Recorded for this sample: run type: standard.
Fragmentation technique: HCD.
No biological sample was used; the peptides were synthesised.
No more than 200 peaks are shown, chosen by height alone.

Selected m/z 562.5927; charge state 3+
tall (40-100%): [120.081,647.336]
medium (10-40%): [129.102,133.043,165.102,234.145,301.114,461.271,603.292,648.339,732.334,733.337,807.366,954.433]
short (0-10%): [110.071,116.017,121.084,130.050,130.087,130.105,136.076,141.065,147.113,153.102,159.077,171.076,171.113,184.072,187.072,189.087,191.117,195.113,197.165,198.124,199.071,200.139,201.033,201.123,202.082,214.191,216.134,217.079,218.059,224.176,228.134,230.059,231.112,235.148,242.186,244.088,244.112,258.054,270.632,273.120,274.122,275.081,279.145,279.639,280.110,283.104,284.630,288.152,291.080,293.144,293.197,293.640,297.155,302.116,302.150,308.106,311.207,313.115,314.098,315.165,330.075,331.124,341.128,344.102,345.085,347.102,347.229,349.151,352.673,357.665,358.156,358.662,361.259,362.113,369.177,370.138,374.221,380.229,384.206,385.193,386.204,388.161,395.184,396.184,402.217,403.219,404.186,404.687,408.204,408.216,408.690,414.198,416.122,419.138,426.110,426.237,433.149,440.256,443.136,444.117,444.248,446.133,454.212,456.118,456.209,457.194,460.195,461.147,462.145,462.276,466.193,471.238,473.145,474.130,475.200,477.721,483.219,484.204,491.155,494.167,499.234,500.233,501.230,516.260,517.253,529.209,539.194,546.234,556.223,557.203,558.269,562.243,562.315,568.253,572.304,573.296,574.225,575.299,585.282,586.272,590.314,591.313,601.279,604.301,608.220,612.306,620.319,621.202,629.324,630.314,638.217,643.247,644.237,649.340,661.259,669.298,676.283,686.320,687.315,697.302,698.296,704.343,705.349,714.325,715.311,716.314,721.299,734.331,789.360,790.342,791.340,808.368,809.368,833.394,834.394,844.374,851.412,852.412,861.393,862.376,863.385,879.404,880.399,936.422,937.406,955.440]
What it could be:
1) KLC[+57.0215]NSEFC[+57.0215]GENLSK: near certain, 99%
Chemical formula: C69H112N20O25S2
Theoretical neutral mass: 1684.7549 Da
Share of listed intensity explained: 76%
Cleavages seen: 12 of 13
Assignments: 147.113 -> y1; 234.145 -> y2; 347.229 -> y3; 461.271 -> y4; 590.314 -> y5; 647.336 -> y6; 807.366 -> y7; 404.186 -> y7++; 954.433 -> y8; 477.721 -> y8++; 242.186 -> b2; 402.217 -> b3; 516.260 -> b4; 603.292 -> b5; 302.150 -> b5++; 732.334 -> b6; 879.404 -> b7; 129.102 -> y1-H2O; 130.087 -> y1-NH3; 216.134 -> y2-H2O; 444.248 -> y4-NH3; 572.304 -> y5-H2O; 629.324 -> y6-H2O; 630.314 -> y6-NH3; 315.165 -> y6-H2O++; 789.360 -> y7-H2O; 790.342 -> y7-NH3; 395.184 -> y7-H2O++; 936.422 -> y8-H2O; 937.406 -> y8-NH3; 224.176 -> b2-H2O; 384.206 -> b3-H2O; 385.193 -> b3-NH3; 499.234 -> b4-NH3; 585.282 -> b5-H2O; 293.144 -> b5-H2O++; 714.325 -> b6-H2O; 715.311 -> b6-NH3; 357.665 -> b6-H2O++; 358.156 -> b6-NH3++; 861.393 -> b7-H2O; 862.376 -> b7-NH3; 214.191 -> a2; 374.221 -> a3; 575.299 -> a5; 704.343 -> a6; 851.412 -> a7; 159.077 -> int(GE-CO); 184.072 -> int(NS-H2O); 187.072 -> int(GE); 200.139 -> int(NL-CO); 201.123 -> int(LS); 202.082 -> int(NS); 218.059 -> int(C[+57.0215]G); 228.134 -> int(NL); 274.122 -> int(LC[+57.0215]); 275.081 -> int(C[+57.0215]N); 280.110 -> int(FC[+57.0215]-CO); 283.104 -> int(GEN-H2O); 301.114 -> int(GEN); 308.106 -> int(FC[+57.0215]); 313.115 -> int(NSE-H2O); 331.124 -> int(NSE); 344.102 -> int(C[+57.0215]NS-H2O); 347.102 -> int(C[+57.0215]GE); 362.113 -> int(C[+57.0215]NS); 414.198 -> int(GENL); 461.147 -> int(C[+57.0215]GEN); 475.200 -> int(LC[+57.0215]NS); 491.155 -> int(C[+57.0215]NSE); 494.167 -> int(EFC[+57.0215]G); 120.081 -> imm F; 133.043 -> imm C(cam); 121.084 -> imm F iso1; 130.105 -> y1-H2O iso1; 235.148 -> y2 iso1; 302.116 -> int(GEN) iso1; 358.662 -> b6-NH3++ iso1; 403.219 -> b3 iso1; 404.687 -> y7++ iso1; 462.276 -> y4 iso1; 500.233 -> b4-NH3 iso1; 591.313 -> y5 iso1; 648.339 -> y6 iso1; 649.340 -> y6 iso2; 705.349 -> a6 iso1; 716.314 -> b6-NH3 iso1; 733.337 -> b6 iso1; 791.340 -> y7-NH3 iso1; 808.368 -> y7 iso1; 809.368 -> y7 iso2; 852.412 -> a7 iso1; 863.385 -> b7-NH3 iso1; 955.440 -> y8 iso1